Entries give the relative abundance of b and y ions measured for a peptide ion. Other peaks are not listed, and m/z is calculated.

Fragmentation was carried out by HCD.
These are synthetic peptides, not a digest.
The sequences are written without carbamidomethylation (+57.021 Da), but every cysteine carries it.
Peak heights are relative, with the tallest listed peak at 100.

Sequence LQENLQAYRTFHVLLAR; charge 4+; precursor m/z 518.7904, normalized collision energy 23
857.457 1% b14++; 851.481 1% y14++
794.460 2% y13++; 751.381 3% b12++
737.917 4% y12++; 708.452 1% y6
682.852 1% b11++; 673.888 3% y11++
653.690 24% y16+++; 638.370 1% y10++
633.348 1% b16+++; 611.004 100% y15+++
609.317 1% b10++; 598.320 1% b5
571.974 1% b14+++; 571.393 4% y5
567.990 9% y14+++; 556.838 1% y9++
534.279 3% b13+++; 529.975 3% y13+++
501.256 5% b12+++; 492.281 3% y12+++
485.235 1% b4; 472.324 8% y4
449.595 1% y11+++; 428.264 1% y7++
425.916 1% y10+++; 371.193 2% b3
359.240 3% y3; 354.729 1% y6++
286.200 1% y5++; 246.156 1% y2
242.150 19% b2; 175.119 1% y1

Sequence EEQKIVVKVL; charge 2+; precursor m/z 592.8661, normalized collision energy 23
954.562 28% b8; 826.467 32% b7
727.398 17% b6; 670.486 9% y6
628.330 15% b5; 527.319 100% b9++
477.785 12% b8++; 463.823 12% y8++
458.334 9% y4; 387.151 8% b3
359.265 20% y3; 259.092 11% b2
231.170 37% y2; 132.102 12% y1

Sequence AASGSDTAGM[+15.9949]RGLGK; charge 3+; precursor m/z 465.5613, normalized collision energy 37
1021.510 15% y10; 906.483 23% y9
805.435 43% y8; 734.398 56% y7
626.801 42% y13++; 583.285 43% y12++
554.774 25% y11++; 530.341 13% y5
453.745 43% y9++; 403.221 23% y8++
367.703 11% y7++; 204.134 68% y2
147.113 58% y1; 143.081 100% b2

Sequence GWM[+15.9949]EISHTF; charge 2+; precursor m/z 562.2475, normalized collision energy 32
880.387 76% y7; 733.352 43% y6
604.309 28% y5; 520.186 11% b4
491.225 48% y4; 440.697 9% y7++
404.193 36% y3; 391.143 25% b3
267.134 25% y2; 244.108 100% b2
166.086 82% y1

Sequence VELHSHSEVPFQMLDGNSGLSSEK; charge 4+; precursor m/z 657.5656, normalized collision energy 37
1262.616 12% b11; 1237.573 3% y12
1106.532 9% y11; 1089.518 3% b20++
1018.495 100% b9; 993.448 43% y10
919.435 36% y17++; 919.427 36% b8
878.421 29% y9; 821.400 11% y8
790.384 12% b7; 761.361 7% b13++
707.357 26% y7; 703.352 10% b6
695.841 15% b12++; 631.812 16% b11++
620.325 24% y6; 566.293 9% b5
563.304 10% y5; 558.278 40% b10++
509.751 70% b9++; 479.261 8% b4
460.217 42% b8++; 450.219 40% y4
411.204 4% y8++; 395.696 5% b7++
363.187 19% y3; 352.180 2% b6++
276.155 4% y2; 240.134 7% b4++
229.118 21% b2; 147.113 20% y1